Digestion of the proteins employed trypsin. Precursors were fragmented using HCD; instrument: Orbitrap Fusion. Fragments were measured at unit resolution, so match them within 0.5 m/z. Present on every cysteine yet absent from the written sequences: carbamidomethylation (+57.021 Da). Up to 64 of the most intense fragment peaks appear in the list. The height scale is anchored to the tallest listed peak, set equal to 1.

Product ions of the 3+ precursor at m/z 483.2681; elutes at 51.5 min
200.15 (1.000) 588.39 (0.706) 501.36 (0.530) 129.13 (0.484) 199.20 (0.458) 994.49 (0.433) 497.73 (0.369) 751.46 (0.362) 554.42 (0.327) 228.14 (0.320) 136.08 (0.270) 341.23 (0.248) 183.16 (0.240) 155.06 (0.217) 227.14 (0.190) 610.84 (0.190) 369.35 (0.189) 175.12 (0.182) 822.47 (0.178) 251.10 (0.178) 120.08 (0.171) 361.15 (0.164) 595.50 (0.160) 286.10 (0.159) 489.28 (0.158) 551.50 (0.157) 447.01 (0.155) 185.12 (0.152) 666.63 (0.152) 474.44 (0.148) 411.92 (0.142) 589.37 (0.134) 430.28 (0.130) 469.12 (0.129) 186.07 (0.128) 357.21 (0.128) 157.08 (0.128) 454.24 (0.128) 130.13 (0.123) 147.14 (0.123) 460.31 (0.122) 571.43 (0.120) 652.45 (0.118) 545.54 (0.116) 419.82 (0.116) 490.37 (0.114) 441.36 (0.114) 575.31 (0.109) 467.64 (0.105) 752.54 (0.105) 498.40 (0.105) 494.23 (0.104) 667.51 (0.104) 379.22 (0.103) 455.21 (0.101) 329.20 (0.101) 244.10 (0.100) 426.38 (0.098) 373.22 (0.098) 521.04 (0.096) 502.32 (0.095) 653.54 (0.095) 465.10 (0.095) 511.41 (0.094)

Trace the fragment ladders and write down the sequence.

A neutral mass of 1446.782 Da follows from the precursor at m/z 483.2681 with charge 3+.

From a start of water plus a proton (19.018), the y ions read from the C-terminal end:
y1 147.14: +128.12 = K/Q
y(n) 501.36: +354.22 = a gap (residues unknown)
y(n) 588.39: +87.03 = S
y(n) 751.46: +163.07 = Y
y(n) 822.47: +71.01 = A
y(n) 994.49: +172.02 = a mass that would fit A + T, or D + G
Remainder from the last y ion to MH+: 453.30 = a gap (residues unknown)

b ladder, read from the N-terminal end, beginning with a proton (1.007):
b2 228.14: +227.13 = a mass that would fit A + R, or K/Q + V, or L/I + N
b3 341.23: +113.09 = L/I
b4 454.24: +113.01 = L/I
b5 511.41: +57.17 = G

b 511.41 plus y 822.47 differs from the neutral mass plus two protons by 114.92 = D

Sequence with mass gaps: <gap 227.13>LLGDAYS<gap 354.22>(K/Q). Leu and Ile weigh the same, so both are written L.

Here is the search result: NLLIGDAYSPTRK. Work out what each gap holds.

227.13 Da is NL, whose residues add up to 227.127.
354.22 Da is PTR, whose residues add up to 354.202.
Total: 1446.783 Da calculated, 1446.782 Da from the precursor.

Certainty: confident
Peak assignments: y1-H2O = 129.13, immonium Y = 136.08, y1 = 147.14, a2 = 200.15, b2 = 228.14, b3 = 341.23, y7++ = 411.92, b4 = 454.24, b9++ = 474.44, y9++ = 497.73, y4 = 501.36, y4 isotope = 502.32, b5 = 511.41, y10++ = 554.42, y5 = 588.39, y5 isotope = 589.37, y11++ = 610.84, y6 = 751.46, y6 isotope = 752.54, y7 = 822.47, y9 = 994.49